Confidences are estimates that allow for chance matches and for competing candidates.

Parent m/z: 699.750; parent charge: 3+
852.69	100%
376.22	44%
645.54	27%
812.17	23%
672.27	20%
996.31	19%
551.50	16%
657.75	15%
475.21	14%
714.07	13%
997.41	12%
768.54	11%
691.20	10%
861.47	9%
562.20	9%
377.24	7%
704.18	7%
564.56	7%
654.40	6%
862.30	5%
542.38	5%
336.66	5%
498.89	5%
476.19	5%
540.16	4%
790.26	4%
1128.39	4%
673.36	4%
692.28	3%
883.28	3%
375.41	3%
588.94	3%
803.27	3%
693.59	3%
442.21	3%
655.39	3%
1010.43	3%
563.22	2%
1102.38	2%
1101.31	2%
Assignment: (+229.16)-QWPELIPTLVESVK(+229.16)
Confidence in the match: 99%
PTMs: a TMT 6/10/11-plex tag on the N-terminus and a TMT 6/10/11-plex tag on K14; Calculated mass: 2096.2287 Da; Share of listed intensity explained: 73%; Bonds covered: 7 of 13; Source protein: Importin-11 (Ipo11, Q8K2V6); Residues: 124-137; Organism: Mus musculus; Observed mass: 2096.228 Da; Stretches of unproven order: Q1-L5, P7-L9
Identified fragments:
mz,ion
376.22,y1+
377.24,y1+ 13C
475.21,y2+
476.19,y2+ 13C
551.50,y8++
562.20,y3+
563.22,y3+ 13C
645.54,b9-H2O++
654.40,b9++
691.20,y4+
692.28,y4+ 13C
768.54,b11++ or y12-H2O++
790.26,y5+
812.17,b12++
852.69,b13-H2O++
861.47,b13++ or y13-H2O++
883.28,b5+
996.31,b6+
997.41,b6+ 13C

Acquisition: Taxon: Mus musculus. Protein digestion was performed with trypsin. Dissociation method: CID. MS2 resolution: low (0.5 m/z tolerance).